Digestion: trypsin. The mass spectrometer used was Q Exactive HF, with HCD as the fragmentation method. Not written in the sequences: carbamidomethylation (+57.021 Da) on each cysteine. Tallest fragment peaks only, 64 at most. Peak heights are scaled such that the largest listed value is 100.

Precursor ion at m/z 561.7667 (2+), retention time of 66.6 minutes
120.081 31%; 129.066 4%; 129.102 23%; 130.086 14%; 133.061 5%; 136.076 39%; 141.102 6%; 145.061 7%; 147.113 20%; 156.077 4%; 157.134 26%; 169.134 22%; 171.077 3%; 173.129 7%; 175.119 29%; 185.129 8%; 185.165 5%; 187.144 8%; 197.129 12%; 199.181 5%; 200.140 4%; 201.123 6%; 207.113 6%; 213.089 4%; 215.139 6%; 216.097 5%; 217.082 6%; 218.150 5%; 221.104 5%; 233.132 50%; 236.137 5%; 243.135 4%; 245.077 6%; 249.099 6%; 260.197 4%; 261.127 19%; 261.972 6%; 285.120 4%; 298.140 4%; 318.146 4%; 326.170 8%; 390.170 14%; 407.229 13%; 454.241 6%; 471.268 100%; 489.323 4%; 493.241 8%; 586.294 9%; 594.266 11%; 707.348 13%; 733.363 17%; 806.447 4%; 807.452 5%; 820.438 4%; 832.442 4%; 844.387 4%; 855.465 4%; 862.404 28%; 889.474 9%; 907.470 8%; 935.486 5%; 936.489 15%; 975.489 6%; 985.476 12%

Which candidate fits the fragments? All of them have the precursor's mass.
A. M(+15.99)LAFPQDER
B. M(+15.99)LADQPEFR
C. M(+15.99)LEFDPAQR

Answer: C
Match counts for b and y ions: 4 for A, 4 for B and 9 for C.

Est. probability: 0.99
Ion assignments: Imm-F (120.081); y1 (175.119); b2-CH4SO (197.129); internal DP (213.089); internal LE-CO (215.139); a2 (233.132); y4^2+ (236.137); internal LE (243.135); b2 (261.127); b3-CH4SO (326.170); b3 (390.170); y4-NH3 (454.241); y4 (471.268); y5 (586.294); y6 (733.363); y7-H2O (844.387); y7 (862.404); y8 (975.489)